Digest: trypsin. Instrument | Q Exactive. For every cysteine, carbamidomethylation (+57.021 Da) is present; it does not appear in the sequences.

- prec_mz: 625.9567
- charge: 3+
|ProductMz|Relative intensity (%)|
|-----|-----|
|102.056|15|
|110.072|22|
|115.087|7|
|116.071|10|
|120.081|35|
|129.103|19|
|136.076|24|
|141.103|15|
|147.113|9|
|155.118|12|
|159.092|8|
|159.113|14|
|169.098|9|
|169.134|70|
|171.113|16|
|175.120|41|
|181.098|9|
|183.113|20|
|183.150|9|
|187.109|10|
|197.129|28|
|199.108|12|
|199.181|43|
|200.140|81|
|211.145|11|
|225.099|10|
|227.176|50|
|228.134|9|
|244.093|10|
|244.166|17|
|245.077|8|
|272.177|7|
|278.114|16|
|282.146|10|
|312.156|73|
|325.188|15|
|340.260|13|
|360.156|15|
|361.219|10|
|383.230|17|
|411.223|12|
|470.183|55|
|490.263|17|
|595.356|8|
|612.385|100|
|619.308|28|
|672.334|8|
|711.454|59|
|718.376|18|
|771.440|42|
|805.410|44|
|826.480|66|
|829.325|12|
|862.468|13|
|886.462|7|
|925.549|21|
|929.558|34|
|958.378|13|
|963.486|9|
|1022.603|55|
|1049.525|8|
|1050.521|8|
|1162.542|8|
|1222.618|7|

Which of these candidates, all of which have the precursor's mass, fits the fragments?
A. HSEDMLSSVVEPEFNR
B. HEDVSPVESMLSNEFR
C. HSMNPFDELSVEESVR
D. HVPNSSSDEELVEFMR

C, that is, HSMNPFDELSVEESVR.

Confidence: firm
Matched peaks:
102.06  imm. E
110.07  imm. H
120.08  imm. F
175.12  y1+
225.10  b2+
360.16  internal PFD
361.22  y3+
470.18  b4+
490.26  y4+
619.31  y5+
718.38  y6+
805.41  y7+
829.33  b7+
958.38  b8+